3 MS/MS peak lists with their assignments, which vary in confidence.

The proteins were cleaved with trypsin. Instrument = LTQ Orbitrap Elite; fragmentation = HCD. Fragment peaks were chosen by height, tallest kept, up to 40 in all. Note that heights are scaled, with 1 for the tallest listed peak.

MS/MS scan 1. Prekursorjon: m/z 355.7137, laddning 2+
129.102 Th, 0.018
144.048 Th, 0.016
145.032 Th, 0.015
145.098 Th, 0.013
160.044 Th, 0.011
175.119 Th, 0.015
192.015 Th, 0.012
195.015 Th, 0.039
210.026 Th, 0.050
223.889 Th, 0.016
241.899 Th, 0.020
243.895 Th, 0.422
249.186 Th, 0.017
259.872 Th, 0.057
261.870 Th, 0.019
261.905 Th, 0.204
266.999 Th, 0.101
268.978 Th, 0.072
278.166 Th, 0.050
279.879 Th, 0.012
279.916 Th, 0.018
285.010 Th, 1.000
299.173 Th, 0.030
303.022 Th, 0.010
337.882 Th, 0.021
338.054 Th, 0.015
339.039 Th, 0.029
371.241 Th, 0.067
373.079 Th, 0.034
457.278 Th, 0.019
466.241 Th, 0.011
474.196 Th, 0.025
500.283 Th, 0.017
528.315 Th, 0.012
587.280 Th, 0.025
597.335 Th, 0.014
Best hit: LPAANPK
Confidence: doubtful
Observed mass: 709.413 Da
Peak identities: y6++ (299.173), y1-H2O+ (129.102), y5+ (500.283), y6+ (597.335)

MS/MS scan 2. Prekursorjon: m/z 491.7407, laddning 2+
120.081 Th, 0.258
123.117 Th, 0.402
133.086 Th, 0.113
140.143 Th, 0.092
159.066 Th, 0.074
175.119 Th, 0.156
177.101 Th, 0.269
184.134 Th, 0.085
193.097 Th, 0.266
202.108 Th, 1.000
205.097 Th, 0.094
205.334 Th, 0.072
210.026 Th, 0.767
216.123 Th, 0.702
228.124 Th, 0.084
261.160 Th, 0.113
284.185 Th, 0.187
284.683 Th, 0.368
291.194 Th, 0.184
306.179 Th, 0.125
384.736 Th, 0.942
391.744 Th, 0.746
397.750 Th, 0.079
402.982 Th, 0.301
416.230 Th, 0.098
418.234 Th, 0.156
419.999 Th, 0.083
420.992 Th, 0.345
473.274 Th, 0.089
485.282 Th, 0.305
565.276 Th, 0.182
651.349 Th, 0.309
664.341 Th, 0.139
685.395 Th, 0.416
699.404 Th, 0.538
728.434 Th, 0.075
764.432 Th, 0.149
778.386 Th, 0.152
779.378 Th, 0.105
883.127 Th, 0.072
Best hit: GFNVNFER
Confidence: leaning
Observed mass: 981.467 Da
Peak identities: a2+ (177.101), immonium F (120.081), y4+ (565.276), y1+ (175.119), y6+ (778.386), y5+ (664.341), b2+ (205.097)

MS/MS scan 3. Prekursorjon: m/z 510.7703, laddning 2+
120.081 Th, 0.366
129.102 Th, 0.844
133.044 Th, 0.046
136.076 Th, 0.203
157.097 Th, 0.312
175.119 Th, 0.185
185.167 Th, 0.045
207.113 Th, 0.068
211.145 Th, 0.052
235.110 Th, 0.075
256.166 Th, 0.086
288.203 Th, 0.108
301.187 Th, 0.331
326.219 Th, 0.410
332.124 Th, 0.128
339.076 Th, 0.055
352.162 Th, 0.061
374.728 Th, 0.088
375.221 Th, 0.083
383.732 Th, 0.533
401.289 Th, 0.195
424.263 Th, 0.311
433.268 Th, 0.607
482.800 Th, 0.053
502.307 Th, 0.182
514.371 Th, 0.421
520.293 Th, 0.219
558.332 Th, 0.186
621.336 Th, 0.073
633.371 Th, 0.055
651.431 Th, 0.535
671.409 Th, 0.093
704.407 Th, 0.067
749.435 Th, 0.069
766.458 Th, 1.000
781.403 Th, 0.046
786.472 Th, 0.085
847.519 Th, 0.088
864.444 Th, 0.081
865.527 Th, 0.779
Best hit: GVC[Carbamidomethyl]ALPFTR
Confidence: fairly confident
Modified residues: carbamidomethylation on C3; Backbone bonds with an ion: 5 of 8; Observed mass: 1019.526 Da; Order not fixed by the main ion series: G1-V2, P6-T8
Peak identities: a2+ (129.102), immonium F (120.081), b2+ (157.097), y4+ (520.293), y1+ (175.119), y7+ (864.444), y6+ (704.407), y5+ (633.371), immonium C(cam) (133.044)